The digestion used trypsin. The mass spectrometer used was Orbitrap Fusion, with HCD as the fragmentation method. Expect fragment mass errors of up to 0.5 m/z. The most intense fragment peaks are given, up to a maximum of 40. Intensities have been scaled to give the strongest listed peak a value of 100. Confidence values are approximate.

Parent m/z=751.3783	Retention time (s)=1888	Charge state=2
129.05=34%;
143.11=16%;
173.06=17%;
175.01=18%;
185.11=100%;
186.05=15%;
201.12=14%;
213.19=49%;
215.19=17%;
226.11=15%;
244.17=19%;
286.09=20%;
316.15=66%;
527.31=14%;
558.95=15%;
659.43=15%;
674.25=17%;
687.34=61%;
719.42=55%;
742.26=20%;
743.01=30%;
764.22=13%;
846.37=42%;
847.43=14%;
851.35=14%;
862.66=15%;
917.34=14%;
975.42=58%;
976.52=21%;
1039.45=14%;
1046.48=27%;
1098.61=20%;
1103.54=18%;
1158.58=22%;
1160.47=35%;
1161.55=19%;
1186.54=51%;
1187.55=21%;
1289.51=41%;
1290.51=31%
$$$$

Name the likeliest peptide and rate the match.
VLENAEGDRTTPSI - firm

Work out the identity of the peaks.
185.11	a2+
201.12	y2-H2O+
213.19	b2+
316.15	y3+
527.31	b5+
674.25	y6+
742.26	precursor-H2O++
846.37	y8+
847.43	y8+ isotope
975.42	y9+
976.52	y9+ isotope
1046.48	y10+
1158.58	a11+
1160.47	y11+
1161.55	y11+ isotope
1186.54	b11+
1187.55	b11+ isotope
1289.51	y12+
1290.51	y12+ isotope

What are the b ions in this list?
b2, b5 and b11.

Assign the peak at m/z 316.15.
Assignment for m/z 316.15: y3+, i.e. the last 3 residues (PSI), charge 1+.

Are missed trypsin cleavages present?
Number missed: 1, directly after R9.